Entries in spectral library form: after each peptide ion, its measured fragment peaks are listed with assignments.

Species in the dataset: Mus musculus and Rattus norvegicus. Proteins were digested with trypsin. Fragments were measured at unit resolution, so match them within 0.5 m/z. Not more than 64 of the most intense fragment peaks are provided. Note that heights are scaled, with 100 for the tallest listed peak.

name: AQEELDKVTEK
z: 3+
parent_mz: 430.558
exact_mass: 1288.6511
* 166.1  2
* 183.1  4
* 200.1  6 "b2"
* 302.7  4
* 331.7  7
* 359.4  2
* 360.3  3
* 370.4  3
* 374.4  2
* 375.4  3
* 377.3  5 "y3"
* 380.5  3
* 384.2  2
* 390.7  3
* 393.4  2
* 395.5  4
* 398.7  14 "b7-18^2"
* 399.5  7
* 400.8  11
* 401.7  4
* 403.9  7
* 404.7  4
* 405.5  3
* 442.4  2
* 447.9  2
* 466.4  2
* 472.3  5
* 476.4  4 "y4"
* 480.7  2
* 481.4  6
* 488.4  2
* 491.3  2
* 495.6  3
* 502.2  2
* 505.0  2
* 506.7  2
* 509.6  3
* 510.3  2
* 515.7  3
* 516.8  3
* 520.6  3
* 521.5  4
* 528.1  5
* 530.3  12
* 531.0  6
* 536.9  37 "y9-18^2"
* 539.7  2
* 540.7  3
* 545.9  100 "y9^2"
* 546.8  3
* 559.6  3
* 563.3  3
* 564.1  3
* 565.4  2
* 585.6  3
* 588.6  2
* 592.4  3
* 595.5  2
* 601.4  50
* 602.4  2
* 604.5  2 "y5"
* 610.0  13 "y10^2"
* 630.4  2
* 662.6  2
Assignment confidence: 0.99